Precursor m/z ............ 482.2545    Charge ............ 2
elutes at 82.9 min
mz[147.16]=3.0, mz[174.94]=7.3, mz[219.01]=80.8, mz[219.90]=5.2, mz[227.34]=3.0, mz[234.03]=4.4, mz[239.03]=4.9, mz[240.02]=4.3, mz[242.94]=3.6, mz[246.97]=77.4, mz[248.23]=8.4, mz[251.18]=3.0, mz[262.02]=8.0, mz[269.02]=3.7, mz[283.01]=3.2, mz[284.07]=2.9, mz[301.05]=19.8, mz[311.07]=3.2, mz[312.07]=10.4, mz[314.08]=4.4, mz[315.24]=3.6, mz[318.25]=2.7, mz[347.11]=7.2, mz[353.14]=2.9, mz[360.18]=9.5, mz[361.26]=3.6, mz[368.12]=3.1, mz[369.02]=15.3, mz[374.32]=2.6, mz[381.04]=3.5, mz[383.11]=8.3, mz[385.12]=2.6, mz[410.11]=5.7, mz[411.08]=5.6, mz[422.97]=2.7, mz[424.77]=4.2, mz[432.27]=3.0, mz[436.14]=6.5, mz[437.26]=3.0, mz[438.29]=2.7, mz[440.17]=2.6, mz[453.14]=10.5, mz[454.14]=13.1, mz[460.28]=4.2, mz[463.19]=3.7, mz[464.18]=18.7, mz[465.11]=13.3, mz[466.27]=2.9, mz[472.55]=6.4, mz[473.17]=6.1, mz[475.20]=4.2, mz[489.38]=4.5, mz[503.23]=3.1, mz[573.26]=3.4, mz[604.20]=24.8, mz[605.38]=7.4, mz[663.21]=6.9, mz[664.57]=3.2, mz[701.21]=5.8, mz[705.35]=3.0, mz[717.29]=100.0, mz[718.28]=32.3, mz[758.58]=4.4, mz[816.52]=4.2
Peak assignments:
- y1, 147.16
- a2, 219.01
- b2, 246.97
- y3, 301.05
- b3, 360.18
- b4, 475.20
- y6, 604.20
- y6 M+1, 605.38
- b6, 663.21
- y7, 717.29
- y7 M+1, 718.28
Peptide matches:
* FVLDGMPGK: 99%
Chemical formula: C44H70N10O12S | Monoisotopic mass: 962.4895 Da | Mass error: +5.1 ppm | Bond coverage: 5 of 8 | Source protein: Flagellar biosynthesis protein FlhA (flhA, P76298) | Residues whose order the peaks leave open: F1-V2, G5-M6, P7-G8

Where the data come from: Sample species: Escherichia coli. Recorded for this sample: material: cells. Digestion was done with trypsin. Acquired on LTQ Orbitrap Elite with CID. Expect fragment mass errors of up to 0.5 m/z.